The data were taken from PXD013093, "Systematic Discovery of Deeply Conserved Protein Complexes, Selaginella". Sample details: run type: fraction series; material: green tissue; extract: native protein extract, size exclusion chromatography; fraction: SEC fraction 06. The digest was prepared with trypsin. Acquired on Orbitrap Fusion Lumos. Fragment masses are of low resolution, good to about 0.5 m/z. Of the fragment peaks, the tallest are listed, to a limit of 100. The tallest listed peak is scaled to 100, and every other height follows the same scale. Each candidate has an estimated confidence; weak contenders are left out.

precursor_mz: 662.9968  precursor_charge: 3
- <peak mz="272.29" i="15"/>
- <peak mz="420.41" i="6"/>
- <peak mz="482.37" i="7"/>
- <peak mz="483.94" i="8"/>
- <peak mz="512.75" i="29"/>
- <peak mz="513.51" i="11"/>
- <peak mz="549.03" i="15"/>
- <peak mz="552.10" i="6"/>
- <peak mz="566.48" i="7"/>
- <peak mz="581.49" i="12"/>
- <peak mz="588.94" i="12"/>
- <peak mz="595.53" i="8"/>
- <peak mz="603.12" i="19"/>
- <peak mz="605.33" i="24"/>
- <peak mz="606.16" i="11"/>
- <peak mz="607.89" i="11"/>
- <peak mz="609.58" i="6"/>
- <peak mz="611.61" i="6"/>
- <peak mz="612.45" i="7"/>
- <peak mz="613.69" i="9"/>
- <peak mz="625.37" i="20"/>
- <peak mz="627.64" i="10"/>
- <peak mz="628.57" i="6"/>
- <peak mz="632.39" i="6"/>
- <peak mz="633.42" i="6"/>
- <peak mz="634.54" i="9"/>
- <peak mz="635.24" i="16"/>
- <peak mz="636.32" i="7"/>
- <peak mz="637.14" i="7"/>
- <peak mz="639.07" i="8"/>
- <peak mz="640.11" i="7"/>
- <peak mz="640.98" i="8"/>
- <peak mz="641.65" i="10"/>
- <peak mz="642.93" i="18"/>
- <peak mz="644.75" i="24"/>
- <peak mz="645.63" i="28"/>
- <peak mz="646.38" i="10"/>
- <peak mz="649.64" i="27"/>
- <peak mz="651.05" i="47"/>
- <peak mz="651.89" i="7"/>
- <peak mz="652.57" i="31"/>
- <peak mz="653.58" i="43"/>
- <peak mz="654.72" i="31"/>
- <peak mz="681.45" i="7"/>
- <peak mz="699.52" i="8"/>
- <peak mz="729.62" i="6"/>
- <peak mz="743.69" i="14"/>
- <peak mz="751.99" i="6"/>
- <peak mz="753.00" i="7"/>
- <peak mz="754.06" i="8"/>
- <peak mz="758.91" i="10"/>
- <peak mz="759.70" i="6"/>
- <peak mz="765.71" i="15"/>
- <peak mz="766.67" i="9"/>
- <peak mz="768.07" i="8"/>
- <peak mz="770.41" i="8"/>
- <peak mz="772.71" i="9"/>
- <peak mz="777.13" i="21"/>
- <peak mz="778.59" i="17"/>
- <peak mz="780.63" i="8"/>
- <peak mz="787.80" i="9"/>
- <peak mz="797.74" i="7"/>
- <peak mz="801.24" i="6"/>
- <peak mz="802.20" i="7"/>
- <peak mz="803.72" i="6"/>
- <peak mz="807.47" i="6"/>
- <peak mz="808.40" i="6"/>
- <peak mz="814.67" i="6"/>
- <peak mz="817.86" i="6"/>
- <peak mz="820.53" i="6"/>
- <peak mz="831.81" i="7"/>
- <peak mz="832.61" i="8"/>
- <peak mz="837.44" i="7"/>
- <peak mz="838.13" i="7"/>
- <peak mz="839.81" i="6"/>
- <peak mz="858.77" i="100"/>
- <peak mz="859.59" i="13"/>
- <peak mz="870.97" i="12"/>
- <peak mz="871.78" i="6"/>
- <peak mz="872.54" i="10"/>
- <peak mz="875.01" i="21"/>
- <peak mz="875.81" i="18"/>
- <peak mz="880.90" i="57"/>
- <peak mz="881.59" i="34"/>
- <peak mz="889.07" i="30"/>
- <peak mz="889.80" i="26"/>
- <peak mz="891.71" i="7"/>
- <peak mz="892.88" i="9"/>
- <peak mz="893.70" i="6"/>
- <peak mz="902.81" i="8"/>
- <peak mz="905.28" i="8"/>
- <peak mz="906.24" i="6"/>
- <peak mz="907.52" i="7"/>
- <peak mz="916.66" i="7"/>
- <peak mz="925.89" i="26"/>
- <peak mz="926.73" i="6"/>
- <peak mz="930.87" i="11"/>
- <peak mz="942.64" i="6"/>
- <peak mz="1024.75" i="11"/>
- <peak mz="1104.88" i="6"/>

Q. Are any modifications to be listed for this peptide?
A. Nope.

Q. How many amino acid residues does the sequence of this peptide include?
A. Residue count: 18.

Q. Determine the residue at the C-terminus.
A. R = arginine.

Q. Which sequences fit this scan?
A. HTDVMDAITTHLGIGSYR - very strong

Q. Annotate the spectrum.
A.
482.37 y4
483.94 b9-H2O^2+
609.58 y11^2+
644.75 y12^2+
652.57 y6
768.07 y14^2+
770.41 b7
875.01 y16^2+
925.89 y17^2+